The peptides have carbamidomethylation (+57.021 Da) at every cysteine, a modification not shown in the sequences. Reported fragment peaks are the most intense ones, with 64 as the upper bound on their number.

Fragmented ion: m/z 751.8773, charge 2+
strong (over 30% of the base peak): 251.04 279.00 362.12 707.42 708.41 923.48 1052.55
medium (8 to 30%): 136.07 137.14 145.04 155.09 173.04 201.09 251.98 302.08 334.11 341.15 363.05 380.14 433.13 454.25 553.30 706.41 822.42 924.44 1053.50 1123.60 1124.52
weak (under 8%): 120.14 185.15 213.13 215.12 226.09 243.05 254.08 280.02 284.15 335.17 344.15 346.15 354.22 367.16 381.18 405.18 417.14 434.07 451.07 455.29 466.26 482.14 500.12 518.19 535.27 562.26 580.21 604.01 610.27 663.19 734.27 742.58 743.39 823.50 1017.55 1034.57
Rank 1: DYTAETDPGVLSVK[Label:13C(6)15N(2)]
How sure: 0.99
Formula: C59[13C]6H103N13[15N]2O25
Monoisotopic mass: 1501.7392 Da
Bonds covered: 12 of 13
Species: Saccharomyces cerevisiae
Residues whose order the peaks leave open: D1-Y2
Identified fragments: 136.07 is immonium Y | 155.09 is y1 | 251.04 is a2 | 254.08 is y2 | 279.00 is b2 | 341.15 is y3 | 354.22 is y7(2+) | 362.12 is b3-H2O | 363.05 is b3-H2O M+1 | 380.14 is b3 | 381.18 is b3 M+1 | 433.13 is b4-H2O | 451.07 is b4 | 454.25 is y4 | 455.29 is y4 M+1 | 535.27 is y5-H2O | 553.30 is y5 | 580.21 is b5 | 610.27 is y6 | 663.19 is b6-H2O | 707.42 is y7 | 708.41 is y7 M+1 | 822.42 is y8 | 823.50 is y8 M+1 | 923.48 is y9 | 924.44 is y9 M+1 | 1034.57 is y10-H2O | 1052.55 is y10 | 1053.50 is y10 M+1 | 1123.60 is y11 | 1124.52 is y11 M+1

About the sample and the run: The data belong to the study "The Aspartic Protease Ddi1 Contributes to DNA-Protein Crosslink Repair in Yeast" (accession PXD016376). Taxonomy: Saccharomyces cerevisiae. Chromatin pellets in 8 M urea, reduced/alkylated, Benzonase plus LysC then trypsin digestion, C18 desalting; 50 cm C18 nano-LC (nLC1000) on Orbitrap Fusion, HCD/EThcD fragmentation, ion-trap MS/MS, SILAC quantification. Sample conditions: material: chromatin fraction. The proteins underwent trypsin digestion. Precursors were fragmented using HCD; instrument: Orbitrap Fusion. Fragment tolerance: 0.5 m/z.